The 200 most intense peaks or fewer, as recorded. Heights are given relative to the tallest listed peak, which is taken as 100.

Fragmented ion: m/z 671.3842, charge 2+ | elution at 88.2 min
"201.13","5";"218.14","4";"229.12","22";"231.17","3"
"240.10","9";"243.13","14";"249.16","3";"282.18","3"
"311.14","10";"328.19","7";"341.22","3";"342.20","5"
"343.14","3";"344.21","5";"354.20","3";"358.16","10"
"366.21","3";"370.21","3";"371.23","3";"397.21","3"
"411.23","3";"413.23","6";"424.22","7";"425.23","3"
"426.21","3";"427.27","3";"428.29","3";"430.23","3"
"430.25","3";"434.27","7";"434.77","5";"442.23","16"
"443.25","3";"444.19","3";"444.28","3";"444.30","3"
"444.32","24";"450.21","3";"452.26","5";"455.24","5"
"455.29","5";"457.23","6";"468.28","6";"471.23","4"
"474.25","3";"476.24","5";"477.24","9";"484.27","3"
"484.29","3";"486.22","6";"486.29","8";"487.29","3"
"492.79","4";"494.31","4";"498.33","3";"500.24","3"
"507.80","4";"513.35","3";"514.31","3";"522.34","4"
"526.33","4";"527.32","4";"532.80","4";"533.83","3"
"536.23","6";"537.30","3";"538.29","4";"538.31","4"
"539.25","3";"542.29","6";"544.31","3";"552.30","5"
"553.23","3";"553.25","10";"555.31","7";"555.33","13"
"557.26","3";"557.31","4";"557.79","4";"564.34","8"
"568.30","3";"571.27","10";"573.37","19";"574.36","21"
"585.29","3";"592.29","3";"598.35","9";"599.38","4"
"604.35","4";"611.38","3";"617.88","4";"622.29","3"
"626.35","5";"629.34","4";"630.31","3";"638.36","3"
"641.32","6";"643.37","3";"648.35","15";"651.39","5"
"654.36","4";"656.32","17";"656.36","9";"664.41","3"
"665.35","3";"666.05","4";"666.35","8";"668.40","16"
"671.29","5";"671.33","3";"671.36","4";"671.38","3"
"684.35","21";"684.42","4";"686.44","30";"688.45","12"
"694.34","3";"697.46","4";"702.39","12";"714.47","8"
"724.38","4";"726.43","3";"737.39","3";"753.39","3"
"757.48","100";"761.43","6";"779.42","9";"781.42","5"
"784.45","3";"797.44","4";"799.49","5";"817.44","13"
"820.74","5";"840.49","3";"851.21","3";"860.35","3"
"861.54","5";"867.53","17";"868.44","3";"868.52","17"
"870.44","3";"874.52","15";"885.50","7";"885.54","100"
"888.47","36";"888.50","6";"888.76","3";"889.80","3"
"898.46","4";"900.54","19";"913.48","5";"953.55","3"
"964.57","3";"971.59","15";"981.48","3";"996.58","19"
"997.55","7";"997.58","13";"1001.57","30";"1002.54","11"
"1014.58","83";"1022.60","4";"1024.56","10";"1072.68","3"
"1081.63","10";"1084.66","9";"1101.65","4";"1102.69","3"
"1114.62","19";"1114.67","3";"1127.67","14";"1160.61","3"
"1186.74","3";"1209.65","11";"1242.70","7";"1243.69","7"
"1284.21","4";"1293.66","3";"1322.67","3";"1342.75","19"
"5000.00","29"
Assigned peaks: y2-NH3 = 201.13; int(IE) = 243.13; b3 = 328.19; int(DIE) = 358.16; y8-H2O++ = 434.27; y8-NH3++ = 434.77; int(IEQA) = 442.23; y4 = 444.32; b4 = 457.23; int(DIEQ) = 486.22; y9++ = 507.80; y10-H2O++ = 555.33; y10++ = 564.34; y5 = 573.37; b5 = 585.29; b6 = 656.32; prec++ = 671.38; y6 = 686.44; y7 = 757.48; y8-H2O = 867.53; y8-NH3 = 868.52; y8 = 885.54; b8 = 898.46; y9-H2O = 996.58; y9-NH3 = 997.55; y9-H2O iso1 = 997.58; y9 = 1014.58; y10 = 1127.67; y11 = 1242.70
Call: VDIEQAIELIAK - confident, 99%
Mass error: -1.0 ppm; Share of listed intensity explained: 39%; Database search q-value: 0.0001
Probably mixed in: DILIADLIAEEK, 2+, precursor 671.88. Ions: b2 = 229.12; b3 = 342.20; b4 = 455.29; y4 = 476.24; b5 = 526.33; y7 = 817.44; y8 = 888.47

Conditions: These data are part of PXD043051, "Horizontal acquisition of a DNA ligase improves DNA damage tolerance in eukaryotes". In terms of species, the sample is from Adineta vaga. Protease for the digest: trypsin. Note that the instrument was timsTOF Pro.